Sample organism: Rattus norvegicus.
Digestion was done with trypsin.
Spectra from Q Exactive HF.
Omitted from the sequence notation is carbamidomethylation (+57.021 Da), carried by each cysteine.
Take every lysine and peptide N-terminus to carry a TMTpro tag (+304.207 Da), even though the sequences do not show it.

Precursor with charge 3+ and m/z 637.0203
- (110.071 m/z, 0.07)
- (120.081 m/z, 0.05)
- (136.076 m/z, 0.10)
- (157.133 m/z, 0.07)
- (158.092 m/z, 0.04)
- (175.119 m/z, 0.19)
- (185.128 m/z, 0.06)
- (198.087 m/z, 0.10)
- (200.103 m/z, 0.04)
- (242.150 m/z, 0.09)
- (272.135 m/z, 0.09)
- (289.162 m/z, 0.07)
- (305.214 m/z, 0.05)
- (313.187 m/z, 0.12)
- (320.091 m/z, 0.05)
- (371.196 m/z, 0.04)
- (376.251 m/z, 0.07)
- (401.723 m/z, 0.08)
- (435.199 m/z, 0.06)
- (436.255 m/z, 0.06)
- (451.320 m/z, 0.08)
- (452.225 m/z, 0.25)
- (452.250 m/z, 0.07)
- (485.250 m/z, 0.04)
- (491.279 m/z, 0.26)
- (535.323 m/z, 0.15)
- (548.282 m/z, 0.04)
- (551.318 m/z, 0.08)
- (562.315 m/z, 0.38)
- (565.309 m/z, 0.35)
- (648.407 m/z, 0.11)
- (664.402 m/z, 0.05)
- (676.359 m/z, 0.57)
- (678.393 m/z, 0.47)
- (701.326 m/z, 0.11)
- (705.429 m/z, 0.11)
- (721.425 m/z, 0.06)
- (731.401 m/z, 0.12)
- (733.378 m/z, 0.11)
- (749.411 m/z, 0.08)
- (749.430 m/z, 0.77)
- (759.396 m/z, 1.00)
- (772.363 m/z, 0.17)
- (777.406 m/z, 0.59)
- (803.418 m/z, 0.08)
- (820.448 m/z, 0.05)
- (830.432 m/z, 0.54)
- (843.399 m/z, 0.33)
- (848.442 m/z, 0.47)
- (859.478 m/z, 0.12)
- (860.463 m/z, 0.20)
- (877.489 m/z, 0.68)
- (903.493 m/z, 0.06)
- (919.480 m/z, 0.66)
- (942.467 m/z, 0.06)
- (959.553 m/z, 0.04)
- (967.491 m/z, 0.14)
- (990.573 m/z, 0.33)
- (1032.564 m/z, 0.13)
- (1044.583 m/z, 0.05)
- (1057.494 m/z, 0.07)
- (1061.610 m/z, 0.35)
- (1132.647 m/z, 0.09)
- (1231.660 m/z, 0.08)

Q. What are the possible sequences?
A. ADANTAALQAILYNR
Certainty: confident, 99%

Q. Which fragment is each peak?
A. 175.119 [y1 +R], 289.162 [y2 +N], 452.225 [y3 +Y], 565.309 [y4 +L], 678.393 [y5 +I], 749.430 [y6 +A], 877.489 [y7 +Q], 990.573 [y8 +L], 1061.610 [y9 +A], 1132.647 [y10 +A], 376.251 [b1 +A], 491.279 [b2 +D], 562.315 [b3 +A], 676.359 [b4 +N], 777.406 [b5 +T], 848.442 [b6 +A], 919.480 [b7 +A], 1032.564 [b8 +L], 1231.660 [b10 +QA], 158.092 [y1-17], 272.135 [y2-17], 435.199 [y3-17], 548.282 [y4-17], 860.463 [y7-17], 1044.583 [y9-17], 759.396 [b5-18], 830.432 [b6-18], 749.411 [a5], 820.448 [a6], 157.133 [internal-AL-28], 185.128 [internal-AL], 200.103 [internal-QA], 242.150 [internal-LQ], 313.187 [internal-ALQ], 136.076 [Y immonium], 305.214 [cleaved tag]